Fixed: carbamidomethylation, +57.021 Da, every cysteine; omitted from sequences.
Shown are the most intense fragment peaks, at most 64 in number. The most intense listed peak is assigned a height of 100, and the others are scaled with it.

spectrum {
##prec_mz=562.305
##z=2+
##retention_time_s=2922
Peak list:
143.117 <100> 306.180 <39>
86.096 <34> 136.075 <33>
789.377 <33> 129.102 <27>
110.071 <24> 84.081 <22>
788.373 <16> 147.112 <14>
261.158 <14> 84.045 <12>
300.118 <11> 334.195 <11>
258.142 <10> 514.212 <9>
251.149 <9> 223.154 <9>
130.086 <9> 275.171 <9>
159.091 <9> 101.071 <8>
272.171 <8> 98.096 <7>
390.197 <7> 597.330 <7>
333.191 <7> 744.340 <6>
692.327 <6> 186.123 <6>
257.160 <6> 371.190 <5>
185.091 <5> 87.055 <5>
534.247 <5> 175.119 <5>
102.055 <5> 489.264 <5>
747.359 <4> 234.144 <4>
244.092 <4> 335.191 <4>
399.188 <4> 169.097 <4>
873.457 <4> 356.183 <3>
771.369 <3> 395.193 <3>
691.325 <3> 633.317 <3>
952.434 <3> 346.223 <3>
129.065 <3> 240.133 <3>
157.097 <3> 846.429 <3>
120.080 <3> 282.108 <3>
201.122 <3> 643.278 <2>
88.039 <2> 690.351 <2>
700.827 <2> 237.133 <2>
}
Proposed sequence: HLIYYVTSK (prob. 0.90)
Modified residues: none
Matched intensity: 33%
Backbone bonds with an ion: 6 of 8
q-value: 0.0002
Protein: FAF1 (MEDL_24143, A0A8S3RUB8)
Position in protein: 166-174
Observed mass: 1122.595 Da
Residues the ladder does not order: H1-L2, I3-Y4
Matched peaks:
imm. L/I 86.096
imm. Y 136.075
y1-H2O 129.102
imm. H 110.071
imm. K-NH3 84.081
y1 147.112
b2 251.149
a2 223.154
y1-NH3 130.086
y5 597.330
b8++ 489.264
y2 234.144
y3 335.191
y7 873.457
b3-H2O 346.223
b5 690.351

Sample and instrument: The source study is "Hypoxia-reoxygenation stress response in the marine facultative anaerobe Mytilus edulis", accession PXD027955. In terms of species, the sample is from Mytilus edulis. Sample details: material: digestive gland mitochondria; extract: phosphoprotein enrichment; treatment: hypoxia-reoxygenation (10 min anoxia, 15 min reoxygenation). Proteolysis: trypsin. Instrument | Q Exactive.